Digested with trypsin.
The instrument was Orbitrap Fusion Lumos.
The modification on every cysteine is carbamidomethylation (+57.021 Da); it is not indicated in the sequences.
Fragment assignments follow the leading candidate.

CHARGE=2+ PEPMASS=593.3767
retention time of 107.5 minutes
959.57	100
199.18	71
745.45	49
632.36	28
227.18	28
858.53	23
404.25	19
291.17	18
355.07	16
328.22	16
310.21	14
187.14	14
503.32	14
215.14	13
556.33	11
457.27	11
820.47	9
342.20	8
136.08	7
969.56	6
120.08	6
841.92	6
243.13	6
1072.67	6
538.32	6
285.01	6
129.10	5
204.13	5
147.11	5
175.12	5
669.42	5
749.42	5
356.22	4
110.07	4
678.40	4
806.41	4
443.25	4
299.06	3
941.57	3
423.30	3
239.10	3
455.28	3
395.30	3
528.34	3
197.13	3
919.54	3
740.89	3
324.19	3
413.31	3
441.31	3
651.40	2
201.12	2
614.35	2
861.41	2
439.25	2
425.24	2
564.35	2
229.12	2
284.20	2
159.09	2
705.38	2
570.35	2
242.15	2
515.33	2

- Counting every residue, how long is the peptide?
  It contains 11 residues.

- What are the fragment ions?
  {"y1-H2O": 129.10, "y1": 147.11, "IT-CO internal": 187.14, "IT-H2O internal": 197.13, "a2": 199.18, "LS internal": 201.12, "y2": 204.13, "IT internal": 215.14, "b2": 227.18, "EV internal": 229.12, "IE internal": 243.13, "y3": 291.17, "b3-H2O": 310.21, "IEV-H2O internal": 324.19, "b3": 328.22, "IEV internal": 342.20, "LIE internal": 356.22, "y4": 404.25, "a4": 413.31, "b4-H2O": 423.30, "b4": 441.31, "LIEV internal": 455.28, "TLIE internal": 457.27, "y5": 503.32, "y6-H2O": 614.35, "y6": 632.36, "y7": 745.45, "y8": 858.53, "y9-H2O": 941.57, "y9": 959.57, "y10": 1072.67}

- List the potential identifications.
  LITLIEVLSGK
Confidence: 0.99

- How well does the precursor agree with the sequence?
  The theoretical m/z is 593.3763, which gives an error of +0.7 ppm.

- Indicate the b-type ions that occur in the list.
  b2, b3 and b4.